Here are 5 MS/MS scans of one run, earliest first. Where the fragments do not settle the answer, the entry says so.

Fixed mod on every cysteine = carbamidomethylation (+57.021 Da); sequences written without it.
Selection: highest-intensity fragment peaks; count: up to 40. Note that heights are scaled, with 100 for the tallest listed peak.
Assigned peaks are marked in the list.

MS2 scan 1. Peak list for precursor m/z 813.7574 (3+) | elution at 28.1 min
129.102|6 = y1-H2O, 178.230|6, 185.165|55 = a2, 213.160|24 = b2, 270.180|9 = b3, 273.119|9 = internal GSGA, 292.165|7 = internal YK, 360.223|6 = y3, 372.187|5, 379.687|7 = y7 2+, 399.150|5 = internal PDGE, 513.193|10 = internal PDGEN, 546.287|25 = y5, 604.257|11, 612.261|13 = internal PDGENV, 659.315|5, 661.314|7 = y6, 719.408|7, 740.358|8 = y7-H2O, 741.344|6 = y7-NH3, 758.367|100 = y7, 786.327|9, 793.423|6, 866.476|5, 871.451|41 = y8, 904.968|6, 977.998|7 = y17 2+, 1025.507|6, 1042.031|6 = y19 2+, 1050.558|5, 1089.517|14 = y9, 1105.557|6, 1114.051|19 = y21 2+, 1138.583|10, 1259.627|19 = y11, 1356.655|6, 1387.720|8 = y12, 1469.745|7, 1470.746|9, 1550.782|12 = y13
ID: VLGSGAFGTVYKGIW(diox)IPDGENVK, probability 90%
Protein's organism: Homo sapiens

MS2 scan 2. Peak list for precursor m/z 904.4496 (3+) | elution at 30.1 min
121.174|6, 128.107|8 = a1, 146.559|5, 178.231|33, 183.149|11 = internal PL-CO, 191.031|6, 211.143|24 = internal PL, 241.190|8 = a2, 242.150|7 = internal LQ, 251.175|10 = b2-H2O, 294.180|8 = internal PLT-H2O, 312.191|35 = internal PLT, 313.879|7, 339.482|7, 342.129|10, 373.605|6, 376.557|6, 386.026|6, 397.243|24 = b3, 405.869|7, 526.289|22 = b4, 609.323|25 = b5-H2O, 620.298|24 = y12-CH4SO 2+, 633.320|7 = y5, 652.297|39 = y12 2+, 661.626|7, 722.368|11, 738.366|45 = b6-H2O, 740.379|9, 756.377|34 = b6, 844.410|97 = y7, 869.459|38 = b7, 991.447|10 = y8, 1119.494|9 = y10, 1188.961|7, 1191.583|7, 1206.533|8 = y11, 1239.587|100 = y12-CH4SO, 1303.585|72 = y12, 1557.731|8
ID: (ac)-LLQETELVEPLTPSGAM(ox)PNQAQMR, probability 40%

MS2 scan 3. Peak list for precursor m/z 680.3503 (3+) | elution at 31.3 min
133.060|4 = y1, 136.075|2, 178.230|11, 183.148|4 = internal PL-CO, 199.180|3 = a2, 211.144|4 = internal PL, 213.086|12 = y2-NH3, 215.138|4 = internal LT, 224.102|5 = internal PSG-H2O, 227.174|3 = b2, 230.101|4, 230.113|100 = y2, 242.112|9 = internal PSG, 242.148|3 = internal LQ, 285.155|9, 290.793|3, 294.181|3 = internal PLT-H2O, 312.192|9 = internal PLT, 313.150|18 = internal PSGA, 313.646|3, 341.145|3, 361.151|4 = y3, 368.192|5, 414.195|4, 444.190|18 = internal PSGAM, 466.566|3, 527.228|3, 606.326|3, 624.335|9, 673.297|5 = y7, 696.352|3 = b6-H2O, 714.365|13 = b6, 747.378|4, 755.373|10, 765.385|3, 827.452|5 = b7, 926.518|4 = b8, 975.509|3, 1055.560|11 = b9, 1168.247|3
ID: LLQETELVEPLTPSGAMPN, probability 99%
Protein's organism: Homo sapiens
Specificity: one end was not made by the enzyme

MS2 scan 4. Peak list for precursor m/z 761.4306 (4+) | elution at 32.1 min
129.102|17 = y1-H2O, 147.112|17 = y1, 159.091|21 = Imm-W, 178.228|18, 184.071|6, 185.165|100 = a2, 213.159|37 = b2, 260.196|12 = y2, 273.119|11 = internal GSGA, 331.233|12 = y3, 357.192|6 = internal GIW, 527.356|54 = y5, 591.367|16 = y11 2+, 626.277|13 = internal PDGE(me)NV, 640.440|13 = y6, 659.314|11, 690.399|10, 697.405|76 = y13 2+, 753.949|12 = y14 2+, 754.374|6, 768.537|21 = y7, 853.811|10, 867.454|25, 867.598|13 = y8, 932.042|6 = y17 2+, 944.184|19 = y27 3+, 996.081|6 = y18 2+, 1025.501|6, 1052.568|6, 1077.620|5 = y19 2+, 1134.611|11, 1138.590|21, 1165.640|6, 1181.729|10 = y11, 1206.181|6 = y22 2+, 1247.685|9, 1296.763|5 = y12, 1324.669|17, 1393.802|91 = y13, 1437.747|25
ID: VLGSGAFGTVYKGIWIPDGE(me)NVKIPVAIK, probability 85%
Protein's organism: Homo sapiens

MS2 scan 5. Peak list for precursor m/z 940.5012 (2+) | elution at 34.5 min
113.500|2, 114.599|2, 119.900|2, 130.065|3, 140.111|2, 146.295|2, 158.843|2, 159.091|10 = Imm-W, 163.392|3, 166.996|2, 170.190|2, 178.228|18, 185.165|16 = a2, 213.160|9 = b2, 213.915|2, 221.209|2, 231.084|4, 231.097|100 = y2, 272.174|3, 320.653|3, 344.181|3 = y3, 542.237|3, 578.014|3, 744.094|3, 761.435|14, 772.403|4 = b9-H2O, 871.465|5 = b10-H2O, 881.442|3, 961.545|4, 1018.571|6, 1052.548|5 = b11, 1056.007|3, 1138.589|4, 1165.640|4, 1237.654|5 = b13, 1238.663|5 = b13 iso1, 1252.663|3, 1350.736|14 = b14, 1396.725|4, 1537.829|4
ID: VLGSGAFGTVYKGIWIPD, probability 85%
Protein's organism: Homo sapiens
Specificity: one end was not made by the enzyme

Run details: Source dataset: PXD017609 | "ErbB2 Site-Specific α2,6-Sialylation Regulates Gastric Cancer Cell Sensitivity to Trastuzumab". The material is from Homo sapiens. Sample conditions: material: ErbB2 immunoprecipitate, gel band. The protease here was trypsin. Peptides were fragmented with HCD and the spectra were recorded on Orbitrap Fusion.